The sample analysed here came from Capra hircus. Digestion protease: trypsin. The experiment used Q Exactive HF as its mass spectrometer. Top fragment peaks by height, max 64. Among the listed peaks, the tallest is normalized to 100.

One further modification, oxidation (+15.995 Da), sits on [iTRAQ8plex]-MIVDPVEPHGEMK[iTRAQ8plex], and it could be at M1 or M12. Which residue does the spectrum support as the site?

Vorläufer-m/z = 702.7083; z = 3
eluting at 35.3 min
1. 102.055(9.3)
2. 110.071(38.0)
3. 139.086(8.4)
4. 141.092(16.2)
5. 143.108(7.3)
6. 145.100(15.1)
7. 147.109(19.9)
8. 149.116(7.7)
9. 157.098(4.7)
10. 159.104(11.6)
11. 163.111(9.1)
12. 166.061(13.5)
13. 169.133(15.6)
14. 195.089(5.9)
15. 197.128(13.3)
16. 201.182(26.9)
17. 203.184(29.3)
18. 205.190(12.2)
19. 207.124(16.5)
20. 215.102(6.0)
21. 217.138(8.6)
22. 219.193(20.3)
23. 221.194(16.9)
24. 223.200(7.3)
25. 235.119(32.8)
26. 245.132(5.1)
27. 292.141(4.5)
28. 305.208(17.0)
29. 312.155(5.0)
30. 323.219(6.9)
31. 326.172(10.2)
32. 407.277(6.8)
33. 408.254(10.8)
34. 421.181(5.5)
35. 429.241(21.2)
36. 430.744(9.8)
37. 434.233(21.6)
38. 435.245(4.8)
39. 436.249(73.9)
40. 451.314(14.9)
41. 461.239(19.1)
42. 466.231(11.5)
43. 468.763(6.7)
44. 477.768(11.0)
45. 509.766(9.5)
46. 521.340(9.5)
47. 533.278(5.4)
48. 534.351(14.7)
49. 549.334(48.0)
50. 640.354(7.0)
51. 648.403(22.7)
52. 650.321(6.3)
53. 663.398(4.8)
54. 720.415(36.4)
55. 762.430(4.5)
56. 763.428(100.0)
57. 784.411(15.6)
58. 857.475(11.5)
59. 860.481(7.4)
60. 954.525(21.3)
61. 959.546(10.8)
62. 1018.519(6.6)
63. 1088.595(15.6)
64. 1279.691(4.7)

When tested against b1+ at 436.249, b2+ at 549.334 and b4+ at 763.428, the placement at M12 holds and the placement at M1 does not. The modification is assigned to M12: [iTRAQ8plex]-MIVDPVEPHGEM[Oxidation]K[iTRAQ8plex].

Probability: 99%
Fragment ions: 451.314 -> y1+, 784.411 -> y4+, 461.239 -> y5++, 1018.519 -> y6+, 509.766 -> y6++, 436.249 -> b1+, 549.334 -> b2+, 648.403 -> b3+, 763.428 -> b4+, 860.481 -> b5+, 959.546 -> b6+, 1088.595 -> b7+, 534.351 -> y2-CH4SO+, 663.398 -> y3-CH4SO+, 720.415 -> y4-CH4SO+, 857.475 -> y5-CH4SO+, 429.241 -> y5-CH4SO++, 954.525 -> y6-CH4SO+, 477.768 -> y6-CH4SO++, 1279.691 -> y9-CH4SO+, 408.254 -> a1+, 521.340 -> a2+, 169.133 -> internal-PV-CO, 197.128 -> internal-PV, 207.124 -> internal-PH-CO, 215.102 -> internal-VD, 235.119 -> internal-PH, 292.141 -> internal-PHG, 312.155 -> internal-VDP, 326.172 -> internal-PVE, 421.181 -> internal-EPHG, 102.055 -> E immonium, 110.071 -> H immonium, 305.208 -> intact tag